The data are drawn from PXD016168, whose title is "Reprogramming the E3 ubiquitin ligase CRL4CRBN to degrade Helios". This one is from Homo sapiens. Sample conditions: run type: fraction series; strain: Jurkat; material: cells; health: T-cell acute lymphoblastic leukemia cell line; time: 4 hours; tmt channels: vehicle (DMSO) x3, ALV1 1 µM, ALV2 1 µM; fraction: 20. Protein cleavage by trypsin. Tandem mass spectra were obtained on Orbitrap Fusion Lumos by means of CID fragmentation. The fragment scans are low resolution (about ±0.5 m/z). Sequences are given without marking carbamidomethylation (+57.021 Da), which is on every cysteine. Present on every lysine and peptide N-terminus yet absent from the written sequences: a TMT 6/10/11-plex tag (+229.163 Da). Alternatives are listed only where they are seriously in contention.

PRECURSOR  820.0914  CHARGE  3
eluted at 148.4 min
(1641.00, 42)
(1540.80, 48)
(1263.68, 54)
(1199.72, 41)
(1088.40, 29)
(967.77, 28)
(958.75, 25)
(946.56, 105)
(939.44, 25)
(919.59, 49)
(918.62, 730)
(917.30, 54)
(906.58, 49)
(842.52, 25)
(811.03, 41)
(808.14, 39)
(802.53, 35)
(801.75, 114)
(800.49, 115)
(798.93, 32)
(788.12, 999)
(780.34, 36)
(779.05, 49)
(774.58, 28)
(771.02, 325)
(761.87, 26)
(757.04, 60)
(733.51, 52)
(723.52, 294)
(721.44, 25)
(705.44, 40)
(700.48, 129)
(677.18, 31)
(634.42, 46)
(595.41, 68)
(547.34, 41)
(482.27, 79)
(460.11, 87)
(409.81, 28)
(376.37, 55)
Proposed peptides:
* FWAANVPPSEALQPSSSPSTR (90%)
Molecular formula: C107[13C]4H169N28[15N]O34 | Monoisotopic mass: 2457.2491 Da | Precursor error: +1.3 ppm | Matched intensity: 45% | Taxon: Homo sapiens | Observed mass: 2457.252 Da | Residues the ladder does not order: F1-A4, N5-V6, P7-S9, E10-A11, S17-R21
Annotated peaks: 409.81 -> y8++; 460.11 -> b6++; 547.34 -> y5; 700.48 -> b11++; 705.44 -> b4; 721.44 -> y7; 757.04 -> b12++; 771.02 -> y15++; 800.49 -> y8-H2O; 918.62 -> b6; 919.59 -> b6 isotope; 946.56 -> y9; 1199.72 -> b9; 1540.80 -> y15; 1641.00 -> b13